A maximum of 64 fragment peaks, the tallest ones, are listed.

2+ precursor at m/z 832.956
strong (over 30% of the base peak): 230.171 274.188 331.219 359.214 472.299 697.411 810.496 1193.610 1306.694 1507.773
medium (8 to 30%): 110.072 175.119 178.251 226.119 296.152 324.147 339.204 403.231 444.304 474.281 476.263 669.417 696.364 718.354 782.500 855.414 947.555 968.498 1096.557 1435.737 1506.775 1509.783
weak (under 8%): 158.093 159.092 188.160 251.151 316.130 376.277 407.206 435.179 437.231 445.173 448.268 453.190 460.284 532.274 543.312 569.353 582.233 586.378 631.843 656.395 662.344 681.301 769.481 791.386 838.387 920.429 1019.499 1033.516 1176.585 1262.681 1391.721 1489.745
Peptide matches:
- (tmt)-ELPQIHWEEVR, 0.99
Intensity explained: 82%
Bond coverage: 10 of 10
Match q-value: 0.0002
Protein: Threonine synthase (Dhaf_3053, B8G015)
Protein positions: 34-44
Protein's organism: Desulfitobacterium hafniense
Neutral mass: 1663.897 Da
Identified fragments:
* 110.072 = immonium H
* 158.093 = y1-NH3
* 159.092 = immonium W
* 175.119 = y1
* 226.119 = internal-PQ
* 230.171 = tag ion
* 251.151 = internal-IH
* 274.188 = y2
* 296.152 = internal-HW-CO
* 316.130 = internal-WE
* 324.147 = internal-HW
* 331.219 = a1
* 339.204 = internal-LPQ
* 359.214 = b1
* 403.231 = y3
* 435.179 = internal-HWE-H2O
* 437.231 = internal-IHW
* 444.304 = a2
* 445.173 = internal-WEE
* 453.190 = internal-HWE
* 472.299 = b2
* 474.281 = b6^2
* 476.263 = internal-PQIH
* 532.274 = y4
* 569.353 = b3
* 582.233 = internal-HWEE
* 631.843 = b8^2
* 662.344 = internal-PQIHW
* 669.417 = a4
* 696.364 = b9^2
* 697.411 = b4
* 718.354 = y5
* 782.500 = a5
* 791.386 = internal-PQIHWE
* 810.496 = b5
* 838.387 = y6-NH3
* 855.414 = y6
* 947.555 = b6
* 968.498 = y7
* 1096.557 = y8
* 1176.585 = y9-NH3
* 1193.610 = y9
* 1262.681 = b8
* 1306.694 = y10
* 1391.721 = b9

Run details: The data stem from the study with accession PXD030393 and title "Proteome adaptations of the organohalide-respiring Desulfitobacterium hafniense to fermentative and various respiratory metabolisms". In terms of species, the sample is from Desulfitobacterium hafniense DCB-2. Recorded for this sample: strain: DCB-2; material: cells; extract: OFF-Gel peptide fraction; fraction: 02. The proteins were cleaved with trypsin. Recorded with HCD fragmentation (instrument: Orbitrap Fusion Lumos).